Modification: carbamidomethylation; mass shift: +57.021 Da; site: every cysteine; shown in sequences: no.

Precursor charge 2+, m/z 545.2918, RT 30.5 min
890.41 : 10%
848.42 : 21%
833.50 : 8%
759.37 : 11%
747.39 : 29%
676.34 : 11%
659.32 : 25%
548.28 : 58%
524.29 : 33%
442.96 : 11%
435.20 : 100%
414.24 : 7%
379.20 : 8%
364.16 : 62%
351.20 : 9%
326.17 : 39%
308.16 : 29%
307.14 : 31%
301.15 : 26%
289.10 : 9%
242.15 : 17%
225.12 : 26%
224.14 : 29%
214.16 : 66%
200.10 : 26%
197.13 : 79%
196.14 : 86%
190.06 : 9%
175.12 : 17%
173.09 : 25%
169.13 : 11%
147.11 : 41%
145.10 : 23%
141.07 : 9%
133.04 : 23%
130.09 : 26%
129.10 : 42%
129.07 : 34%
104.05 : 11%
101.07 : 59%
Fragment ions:
147.11	y1
307.14	y2
364.16	y3
435.20	y4
548.28	y5
676.34	y6
747.39	y7
848.42	y8
242.15	b2
414.24	b4
129.10	y1-H2O
130.09	y1-NH3
659.32	y6-NH3
224.14	b2-H2O
225.12	b2-NH3
326.17	b3-NH3
524.29	b5-H2O
101.07	a1
214.16	a2
129.07	AG internal
145.10	TA-CO internal
173.09	TA internal
200.10	AQ internal
289.10	AGC internal
301.15	TAQ internal
133.04	C(cam) immonium
Match: QLTAQIAGCK - 0.99
Modified residues: only the fixed ones
Chemical formula: C45H80N14O15S
Share of listed intensity explained: 74%
Cleavages seen: 8 of 9
Measured neutral mass: 1088.569 Da

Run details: Enzymatic digestion was performed using trypsin. Instrument = Q Exactive.